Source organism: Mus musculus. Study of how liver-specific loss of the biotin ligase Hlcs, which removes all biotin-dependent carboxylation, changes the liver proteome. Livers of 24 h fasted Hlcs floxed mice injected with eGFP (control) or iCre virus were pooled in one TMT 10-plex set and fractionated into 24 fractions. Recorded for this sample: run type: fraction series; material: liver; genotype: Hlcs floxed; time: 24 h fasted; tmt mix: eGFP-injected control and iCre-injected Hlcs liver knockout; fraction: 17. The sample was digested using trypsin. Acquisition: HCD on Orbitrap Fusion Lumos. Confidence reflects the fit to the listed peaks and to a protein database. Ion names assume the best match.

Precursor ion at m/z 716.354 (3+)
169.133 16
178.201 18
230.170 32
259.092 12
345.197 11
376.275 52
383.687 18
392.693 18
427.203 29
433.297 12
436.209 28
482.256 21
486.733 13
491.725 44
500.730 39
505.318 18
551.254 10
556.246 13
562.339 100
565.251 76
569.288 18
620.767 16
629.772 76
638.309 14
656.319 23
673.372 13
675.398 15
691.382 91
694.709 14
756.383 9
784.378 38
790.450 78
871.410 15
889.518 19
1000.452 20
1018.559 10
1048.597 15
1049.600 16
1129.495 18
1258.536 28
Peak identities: 562.339: y3 | 691.382: y4 | 790.450: y5 | 629.772: b9++ | 565.251: b8++ | 376.275: y1 | 491.725: b7-H2O++ | 500.730: b7++ | 784.378: b5 | 230.170: intact tag | 427.203: b6-H2O++ | 1258.536: b9 | 436.209: b6++ | 656.319: b4 | 482.256: b2 | 1000.452: b7 | 889.518: y6 | 505.318: y2 | 569.288: b3 | 392.693: b5++ | 1129.495: b8 | 383.687: b5-H2O++ | 620.767: b9-H2O++ | 871.410: b6 | 638.309: b4-H2O | 673.372: y4-H2O | 556.246: b8-H2O++ | 259.092: int EE | 345.197: b1 | 1018.559: y7 | 756.383: a5
Peptide candidates:
1) [TMT6plex]-DHSSQSEEEVVEGEK[TMT6plex] [0.99]
Elemental formula: C83[13C]8H145N21[15N]2O36 | Monoisotopic mass: 2146.0432 Da | Intensity explained: 89% | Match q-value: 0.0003 | Protein's organism: Mus musculus